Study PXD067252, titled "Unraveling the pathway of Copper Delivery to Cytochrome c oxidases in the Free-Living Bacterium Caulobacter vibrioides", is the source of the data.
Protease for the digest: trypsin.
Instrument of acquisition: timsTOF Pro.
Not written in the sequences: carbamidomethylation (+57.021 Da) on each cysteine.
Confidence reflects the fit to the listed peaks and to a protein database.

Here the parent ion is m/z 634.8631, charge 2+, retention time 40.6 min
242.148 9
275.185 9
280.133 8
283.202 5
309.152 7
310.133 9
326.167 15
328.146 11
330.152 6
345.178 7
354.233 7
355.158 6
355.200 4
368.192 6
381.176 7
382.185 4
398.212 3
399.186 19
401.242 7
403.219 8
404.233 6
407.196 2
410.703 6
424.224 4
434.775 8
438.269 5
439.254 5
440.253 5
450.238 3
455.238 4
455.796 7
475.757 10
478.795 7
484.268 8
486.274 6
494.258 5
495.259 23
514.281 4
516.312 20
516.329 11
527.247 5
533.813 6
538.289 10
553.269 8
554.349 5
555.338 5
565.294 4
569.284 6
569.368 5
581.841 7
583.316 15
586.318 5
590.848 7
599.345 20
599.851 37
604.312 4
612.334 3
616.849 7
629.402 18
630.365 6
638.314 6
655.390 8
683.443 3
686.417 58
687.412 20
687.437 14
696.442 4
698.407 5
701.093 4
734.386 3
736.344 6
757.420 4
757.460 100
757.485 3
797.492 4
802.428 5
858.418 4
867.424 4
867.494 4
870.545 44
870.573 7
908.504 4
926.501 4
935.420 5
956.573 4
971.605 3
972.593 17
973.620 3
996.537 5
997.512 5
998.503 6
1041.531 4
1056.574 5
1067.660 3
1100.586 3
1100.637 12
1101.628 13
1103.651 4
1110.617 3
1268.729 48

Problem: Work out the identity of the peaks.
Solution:
y4: 516.312
y5: 629.402
y6: 686.417
y7: 757.460
y8: 870.545
y9: 971.605
y10: 1100.637
y11 2+: 599.345
b4: 399.186
b6: 583.316
b3-H2O: 280.133
b4-H2O: 381.176
b5-H2O: 494.258
b6-H2O: 565.294
p: 1268.729

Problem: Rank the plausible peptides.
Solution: APETLAGLIEVR
Confidence: high, 99%

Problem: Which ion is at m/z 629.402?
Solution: Ion y5 is the peak at m/z 629.402: the last 5 residues (LIEVR), charge 1+.

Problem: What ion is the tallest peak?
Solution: Identity of m/z 757.460: y7 - the last 7 residues (AGLIEVR), charge 1+.

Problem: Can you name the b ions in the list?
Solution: b4 and b6.

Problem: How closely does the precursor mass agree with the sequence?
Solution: m/z (calc) = 634.8641; error = -1.5 ppm.